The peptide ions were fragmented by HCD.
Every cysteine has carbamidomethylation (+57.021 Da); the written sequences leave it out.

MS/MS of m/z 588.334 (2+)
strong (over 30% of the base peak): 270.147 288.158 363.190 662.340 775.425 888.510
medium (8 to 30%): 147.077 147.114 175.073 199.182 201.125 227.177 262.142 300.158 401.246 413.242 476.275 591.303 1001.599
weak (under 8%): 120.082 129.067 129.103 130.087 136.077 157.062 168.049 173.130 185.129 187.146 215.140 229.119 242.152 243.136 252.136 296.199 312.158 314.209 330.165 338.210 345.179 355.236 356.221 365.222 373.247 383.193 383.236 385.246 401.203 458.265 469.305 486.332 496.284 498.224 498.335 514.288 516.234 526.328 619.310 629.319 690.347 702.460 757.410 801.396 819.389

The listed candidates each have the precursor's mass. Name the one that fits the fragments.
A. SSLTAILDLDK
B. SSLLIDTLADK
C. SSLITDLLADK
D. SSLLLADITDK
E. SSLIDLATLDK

Choice D (SSLLLADITDK). How many b and y ions does each candidate match? 6 for A, 9 for B, 8 for C, 12 for D and 9 for E.

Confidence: 0.99
Assignments: 147.114 = y1, 262.142 = y2, 363.190 = y3, 476.275 = y4, 591.303 = y5, 662.340 = y6, 775.425 = y7, 888.510 = y8, 1001.599 = y9, 175.073 = b2, 288.158 = b3, 401.246 = b4, 129.103 = y1-H2O, 130.087 = y1-NH3, 345.179 = y3-H2O, 458.265 = y4-H2O, 757.410 = y7-H2O, 157.062 = b2-H2O, 270.147 = b3-H2O, 383.236 = b4-H2O, 147.077 = a2, 373.247 = a4, 173.130 = int. SL-CO, 185.129 = int. LA, 187.146 = int. IT-CO, 199.182 = int. LL-CO, 201.125 = int. SL, 215.140 = int. IT, 227.177 = int. LL, 229.119 = int. DI, 296.199 = int. SLL-H2O, 300.158 = int. LAD, 314.209 = int. SLL, 401.203 = int. ADIT, 413.242 = int. LLAD